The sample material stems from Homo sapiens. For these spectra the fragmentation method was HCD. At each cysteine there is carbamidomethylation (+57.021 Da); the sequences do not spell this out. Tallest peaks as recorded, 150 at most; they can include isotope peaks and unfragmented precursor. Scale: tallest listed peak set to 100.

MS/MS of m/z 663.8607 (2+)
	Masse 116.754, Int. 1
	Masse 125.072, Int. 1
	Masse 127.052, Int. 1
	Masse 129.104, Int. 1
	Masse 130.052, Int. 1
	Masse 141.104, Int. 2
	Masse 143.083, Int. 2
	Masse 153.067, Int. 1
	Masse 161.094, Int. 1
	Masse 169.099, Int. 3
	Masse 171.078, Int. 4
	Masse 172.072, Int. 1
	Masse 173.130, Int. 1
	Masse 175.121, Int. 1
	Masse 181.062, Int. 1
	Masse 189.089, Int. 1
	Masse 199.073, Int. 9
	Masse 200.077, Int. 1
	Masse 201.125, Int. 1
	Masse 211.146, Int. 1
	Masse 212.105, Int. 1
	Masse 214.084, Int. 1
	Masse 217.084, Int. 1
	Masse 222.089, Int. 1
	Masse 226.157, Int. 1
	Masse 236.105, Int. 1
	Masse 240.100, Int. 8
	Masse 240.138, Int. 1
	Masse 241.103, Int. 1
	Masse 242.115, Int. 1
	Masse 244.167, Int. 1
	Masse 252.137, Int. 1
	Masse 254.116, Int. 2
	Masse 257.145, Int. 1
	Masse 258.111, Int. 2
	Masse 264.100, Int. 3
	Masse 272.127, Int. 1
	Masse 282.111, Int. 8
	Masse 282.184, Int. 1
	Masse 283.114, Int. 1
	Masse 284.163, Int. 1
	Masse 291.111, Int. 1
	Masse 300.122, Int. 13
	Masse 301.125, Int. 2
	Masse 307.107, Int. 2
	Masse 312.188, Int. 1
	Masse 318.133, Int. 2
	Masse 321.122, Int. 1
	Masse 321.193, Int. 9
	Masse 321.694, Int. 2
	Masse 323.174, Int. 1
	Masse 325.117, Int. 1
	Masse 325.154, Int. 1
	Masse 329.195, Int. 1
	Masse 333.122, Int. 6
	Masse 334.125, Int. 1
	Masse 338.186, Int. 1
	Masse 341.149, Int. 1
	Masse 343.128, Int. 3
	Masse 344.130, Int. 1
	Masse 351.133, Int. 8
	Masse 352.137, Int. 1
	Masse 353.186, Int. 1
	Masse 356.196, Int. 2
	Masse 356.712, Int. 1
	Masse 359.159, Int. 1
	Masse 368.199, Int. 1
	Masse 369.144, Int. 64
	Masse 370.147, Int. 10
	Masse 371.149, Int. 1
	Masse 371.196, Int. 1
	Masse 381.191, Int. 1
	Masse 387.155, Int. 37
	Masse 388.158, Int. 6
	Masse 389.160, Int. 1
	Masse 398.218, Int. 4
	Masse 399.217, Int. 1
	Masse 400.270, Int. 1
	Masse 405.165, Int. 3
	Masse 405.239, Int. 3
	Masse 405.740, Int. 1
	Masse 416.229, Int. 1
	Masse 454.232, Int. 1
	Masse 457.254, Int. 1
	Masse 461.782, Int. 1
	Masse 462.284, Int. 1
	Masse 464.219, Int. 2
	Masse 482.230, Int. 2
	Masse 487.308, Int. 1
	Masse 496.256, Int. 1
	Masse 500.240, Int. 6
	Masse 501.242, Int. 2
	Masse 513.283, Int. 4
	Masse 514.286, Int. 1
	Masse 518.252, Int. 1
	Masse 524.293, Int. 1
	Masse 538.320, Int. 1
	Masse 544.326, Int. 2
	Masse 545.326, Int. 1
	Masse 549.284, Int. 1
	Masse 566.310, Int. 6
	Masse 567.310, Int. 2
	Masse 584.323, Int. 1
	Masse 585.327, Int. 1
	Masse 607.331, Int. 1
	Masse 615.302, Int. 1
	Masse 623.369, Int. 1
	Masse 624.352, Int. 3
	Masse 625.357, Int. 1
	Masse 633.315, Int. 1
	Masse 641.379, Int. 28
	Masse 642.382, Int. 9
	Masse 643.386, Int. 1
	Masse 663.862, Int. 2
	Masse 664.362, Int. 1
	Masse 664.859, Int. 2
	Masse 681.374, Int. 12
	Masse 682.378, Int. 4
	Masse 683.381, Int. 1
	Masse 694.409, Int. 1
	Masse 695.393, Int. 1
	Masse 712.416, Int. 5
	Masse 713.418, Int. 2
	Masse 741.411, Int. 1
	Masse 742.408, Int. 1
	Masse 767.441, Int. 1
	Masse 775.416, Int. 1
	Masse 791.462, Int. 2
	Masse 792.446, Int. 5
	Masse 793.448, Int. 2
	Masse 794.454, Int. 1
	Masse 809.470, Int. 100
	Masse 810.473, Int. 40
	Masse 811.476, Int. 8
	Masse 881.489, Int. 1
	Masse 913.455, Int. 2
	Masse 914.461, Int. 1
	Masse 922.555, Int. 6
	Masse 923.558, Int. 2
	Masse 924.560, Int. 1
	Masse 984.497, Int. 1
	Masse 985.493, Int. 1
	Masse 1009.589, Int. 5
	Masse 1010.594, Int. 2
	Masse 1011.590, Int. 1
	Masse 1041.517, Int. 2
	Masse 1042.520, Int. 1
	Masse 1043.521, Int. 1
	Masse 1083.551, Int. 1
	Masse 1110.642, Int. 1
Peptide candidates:
  [Acetyl]-SSTSLPAPGSRPK [almost certain, 99%]
Calculated mass: 1325.6939 Da; Error: +9.7 ppm; Intensity explained: 64%; Backbone bonds with an ion: 11 of 12; Source protein: Toll/interleukin-1 receptor domain-containing adapter protein (TIRAP, P58753); Protein positions: 3-15; Organism: Homo sapiens; Observed mass: 1325.707 Da; Residues the ladder does not order: P12-K13
Annotated peaks: 244.167 is y2 +PK; 400.270 is y3 +R; 487.308 is y4 +S; 544.326 is y5 +G; 641.379 is y6 +P; 321.193 is y6++; 712.416 is y7 +A; 356.712 is y7++; 809.470 is y8 +P; 405.239 is y8++; 922.555 is y9 +L; 461.782 is y9++; 1009.589 is y10 +S; 1110.642 is y11 +T; 130.052 is b1 +[Acetyl]-S; 217.084 is b2 +S; 318.133 is b3 +T; 405.165 is b4 +S; 518.252 is b5 +L; 615.302 is b6 +P; 1083.551 is b11; 129.104 is y1-H2O; 226.157 is y2-H2O; 623.369 is y6-H2O; 624.352 is y6-NH3; 312.188 is y6-H2O++; 694.409 is y7-H2O; 695.393 is y7-NH3; 791.462 is y8-H2O; 792.446 is y8-NH3; 199.073 is b2-H2O; 300.122 is b3-H2O; 387.155 is b4-H2O; 500.240 is b5-H2O; 189.089 is a2; 663.862 is parent++; 141.104 is int(PA-CO); 169.099 is int(PA); 173.130 is int(SL-CO); 201.125 is int(SL); 211.146 is int(LP); 242.115 is int(PGS); 282.184 is int(LPA); 323.174 is int(PAPG); 398.218 is int(PGSR); 566.310 is int(PAPGSR); 200.077 is b2-H2O isotope; 301.125 is b3-H2O isotope; 321.694 is y6++ isotope; 388.158 is b4-H2O isotope; 389.160 is b4-H2O 2nd isotope; 405.740 is y8++ isotope; 462.284 is y9++ isotope; 501.242 is b5-H2O isotope; 545.326 is y5 isotope; 567.310 is int(PAPGSR) isotope; 625.357 is y6-NH3 isotope; 642.382 is y6 isotope; 643.386 is y6 2nd isotope; 664.362 is parent++ isotope; 664.859 is parent++ 2nd isotope; 713.418 is y7 isotope; 793.448 is y8-NH3 isotope; 794.454 is y8-NH3 2nd isotope; 810.473 is y8 isotope; 811.476 is y8 2nd isotope; 923.558 is y9 isotope; 924.560 is y9 2nd isotope; 1010.594 is y10 isotope; 1011.590 is y10 2nd isotope